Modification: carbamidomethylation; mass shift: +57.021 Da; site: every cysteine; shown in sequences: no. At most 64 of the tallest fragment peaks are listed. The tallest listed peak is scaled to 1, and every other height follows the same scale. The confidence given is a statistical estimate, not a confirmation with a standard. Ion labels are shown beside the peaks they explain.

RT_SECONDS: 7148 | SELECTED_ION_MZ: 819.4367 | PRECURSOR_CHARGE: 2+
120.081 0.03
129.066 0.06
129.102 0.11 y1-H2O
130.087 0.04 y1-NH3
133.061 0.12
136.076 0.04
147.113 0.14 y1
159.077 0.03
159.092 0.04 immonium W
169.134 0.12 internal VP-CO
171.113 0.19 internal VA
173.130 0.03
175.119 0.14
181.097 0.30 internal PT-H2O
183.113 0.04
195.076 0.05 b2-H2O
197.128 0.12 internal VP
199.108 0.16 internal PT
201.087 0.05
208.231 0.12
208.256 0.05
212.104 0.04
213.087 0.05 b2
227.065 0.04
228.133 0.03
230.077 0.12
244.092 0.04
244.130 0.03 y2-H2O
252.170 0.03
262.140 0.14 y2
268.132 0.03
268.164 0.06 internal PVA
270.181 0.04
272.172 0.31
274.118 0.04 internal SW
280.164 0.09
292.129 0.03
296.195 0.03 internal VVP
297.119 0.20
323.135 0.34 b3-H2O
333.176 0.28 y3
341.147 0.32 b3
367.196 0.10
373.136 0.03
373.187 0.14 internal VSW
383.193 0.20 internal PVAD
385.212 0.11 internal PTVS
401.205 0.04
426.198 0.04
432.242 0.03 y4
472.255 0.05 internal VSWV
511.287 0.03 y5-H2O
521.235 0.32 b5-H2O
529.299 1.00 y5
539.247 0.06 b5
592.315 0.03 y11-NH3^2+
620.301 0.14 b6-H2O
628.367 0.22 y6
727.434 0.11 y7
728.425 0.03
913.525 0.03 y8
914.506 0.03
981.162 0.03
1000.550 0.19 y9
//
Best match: (pyro)-QTQPTVSWVVPVADK
Estimated probability: 0.99
Modifications: cyclisation to pyroglutamate on the N-terminus
Error: +7.8 ppm
Cleavages seen: 12 of 14
Precursor neutral mass: 1636.859 Da
Order not shown by the fragments: Q1-T2, P4-T5

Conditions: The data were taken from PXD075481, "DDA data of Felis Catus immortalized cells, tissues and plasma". The sample was sourced from Felis catus. Recorded for this sample: material: brain tissue; health: healthy. Proteolysis: trypsin. Recorded with HCD fragmentation (instrument: Q Exactive HF).